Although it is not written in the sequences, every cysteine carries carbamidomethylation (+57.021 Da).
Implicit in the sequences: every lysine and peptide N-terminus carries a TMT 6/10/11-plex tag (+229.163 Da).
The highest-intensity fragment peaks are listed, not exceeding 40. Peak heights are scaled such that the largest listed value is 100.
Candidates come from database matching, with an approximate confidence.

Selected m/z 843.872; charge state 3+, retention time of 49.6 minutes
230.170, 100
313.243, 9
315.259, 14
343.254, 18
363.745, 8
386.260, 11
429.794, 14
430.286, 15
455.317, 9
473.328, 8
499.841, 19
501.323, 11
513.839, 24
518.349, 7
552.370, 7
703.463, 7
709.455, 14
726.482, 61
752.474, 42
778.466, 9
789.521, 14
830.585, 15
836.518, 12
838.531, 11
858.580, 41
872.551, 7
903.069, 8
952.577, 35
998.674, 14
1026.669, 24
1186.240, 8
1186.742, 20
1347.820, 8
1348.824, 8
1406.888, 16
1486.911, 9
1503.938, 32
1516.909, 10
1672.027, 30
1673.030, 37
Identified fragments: 230.170 (whole tag), 315.259 (a1+), 343.254 (b1+), 363.745 (y4++), 429.794 (b4++), 430.286 (b2+), 455.317 (y2-H2O+), 473.328 (y2+), 501.323 (b3+), 513.839 (b6++), 552.370 (PPK internal), 709.455 (y4-NH3+), 726.482 (y4+), 752.474 (y9++), 778.466 (PPKPE internal), 789.521 (b9++), 830.585 (a4+), 836.518 (y11++), 858.580 (b4+), 952.577 (y6+), 998.674 (a6+), 1026.669 (b6+), 1406.888 (y8+), 1486.911 (y9-NH3+), 1503.938 (y9+), 1672.027 (y11+), 1673.030 (y11+ M+1)
First choice: LSAKPAPPKPEPRPK
Confidence: 75%
Other possibilities: LSAKPAPPKPEPKPR (20%)
More than one peptide fits the precursor and some of the fragments.
Observed mass: 2528.594 Da

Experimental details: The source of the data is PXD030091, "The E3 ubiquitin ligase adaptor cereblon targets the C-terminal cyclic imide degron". Species listed for the study: Homo sapiens and Bos taurus. The study maps C-terminal cyclic imide post-translational modifications in proteins and tests whether the E3 ligase adaptor cereblon recognises them as degrons. Proteomes of tissues (red blood cells, bovine lens) and human cell lines were profiled by TMT-labelled quantitative proteomics to see how cereblon regulates these modifications globally. Experimental condition: strain: MM.1S; material: cells. For digestion, trypsin was used. Acquired on Orbitrap Fusion Lumos with HCD.